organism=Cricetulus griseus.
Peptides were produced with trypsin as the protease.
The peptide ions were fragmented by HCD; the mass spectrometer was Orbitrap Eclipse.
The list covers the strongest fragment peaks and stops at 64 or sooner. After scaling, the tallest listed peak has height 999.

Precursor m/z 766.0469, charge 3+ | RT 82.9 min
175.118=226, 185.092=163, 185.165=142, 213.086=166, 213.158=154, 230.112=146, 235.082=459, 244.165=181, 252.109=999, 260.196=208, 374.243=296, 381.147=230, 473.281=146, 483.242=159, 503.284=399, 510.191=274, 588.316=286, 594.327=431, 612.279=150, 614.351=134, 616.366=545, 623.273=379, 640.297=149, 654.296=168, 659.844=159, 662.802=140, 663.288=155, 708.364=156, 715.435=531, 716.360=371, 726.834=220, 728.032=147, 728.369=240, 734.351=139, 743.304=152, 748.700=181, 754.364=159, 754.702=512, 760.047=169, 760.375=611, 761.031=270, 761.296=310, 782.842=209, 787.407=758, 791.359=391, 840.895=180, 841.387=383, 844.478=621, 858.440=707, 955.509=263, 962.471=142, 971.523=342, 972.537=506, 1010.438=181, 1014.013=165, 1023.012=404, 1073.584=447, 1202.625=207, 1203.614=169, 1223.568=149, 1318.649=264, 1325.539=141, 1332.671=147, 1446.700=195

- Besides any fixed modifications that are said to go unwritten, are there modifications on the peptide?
  Modifications to report: none.

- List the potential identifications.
  NHEELKVDEETQEVLENLK [99%]

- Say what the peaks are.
  y2+ (260.196); y3+ (374.243); y4+ (503.284); y5+ (616.366); y6+ (715.435); y7+ (844.478); y8+ (972.537); y9+ (1073.584); y10+ (1202.625); y12+ (1446.700); y17++ (1023.012); y18+++ (728.032); b2+ (252.109); b3+ (381.147); b4+ (510.191); b5+ (623.273); b8++ (483.242); b10+ (1223.568); b10++ (612.279); b11++ (662.802); b12++ (726.834); b13++ (791.359); b14++ (840.895); y8-NH3+ (955.509); y17-H2O++ (1014.013); b2-NH3+ (235.082); b6-NH3+ (734.351); b11-NH3++ (654.296); b13-NH3++ (782.842); precursor-H2O+++ (760.047); precursor-NH3+++ (760.375); internal VL-CO (185.165); internal VL (213.158); internal TQ (230.112); y18+++ M+1 (728.369)